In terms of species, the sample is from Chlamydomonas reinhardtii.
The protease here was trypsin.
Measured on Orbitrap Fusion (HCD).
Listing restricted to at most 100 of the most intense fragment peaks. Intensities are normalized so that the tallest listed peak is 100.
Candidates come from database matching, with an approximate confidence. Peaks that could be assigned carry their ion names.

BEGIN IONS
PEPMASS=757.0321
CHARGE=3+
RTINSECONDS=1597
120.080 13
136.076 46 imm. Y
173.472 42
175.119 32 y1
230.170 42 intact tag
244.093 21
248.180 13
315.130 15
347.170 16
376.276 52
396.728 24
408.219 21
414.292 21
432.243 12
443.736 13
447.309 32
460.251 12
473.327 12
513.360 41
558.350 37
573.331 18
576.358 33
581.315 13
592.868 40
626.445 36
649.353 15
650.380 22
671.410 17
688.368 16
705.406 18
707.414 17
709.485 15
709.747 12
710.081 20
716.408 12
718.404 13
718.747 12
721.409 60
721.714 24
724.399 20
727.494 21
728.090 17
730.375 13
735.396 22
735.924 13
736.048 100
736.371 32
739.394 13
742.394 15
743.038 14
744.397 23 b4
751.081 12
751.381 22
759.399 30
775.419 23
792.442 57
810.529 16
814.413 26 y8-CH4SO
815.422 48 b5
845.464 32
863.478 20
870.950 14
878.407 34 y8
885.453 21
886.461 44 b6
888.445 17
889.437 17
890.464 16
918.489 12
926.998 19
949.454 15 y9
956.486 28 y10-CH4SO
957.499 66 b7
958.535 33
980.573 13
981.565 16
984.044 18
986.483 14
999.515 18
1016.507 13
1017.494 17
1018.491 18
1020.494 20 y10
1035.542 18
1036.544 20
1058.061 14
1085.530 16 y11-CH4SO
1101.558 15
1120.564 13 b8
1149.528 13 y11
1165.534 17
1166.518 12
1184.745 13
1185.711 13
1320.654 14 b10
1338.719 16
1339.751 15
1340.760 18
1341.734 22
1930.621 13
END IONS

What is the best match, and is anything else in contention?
{"(+229.16)-WQEAAAAYEAAGDM(+15.99)DAVVR": "99%"}

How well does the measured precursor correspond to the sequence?
+2.7 ppm, based on a calculated m/z of 757.0301.

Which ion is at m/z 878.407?
m/z 878.407 is identified as y8, representing the last 8 residues (GDMDAVVR), charge 1+.

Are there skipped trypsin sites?
No missed sites.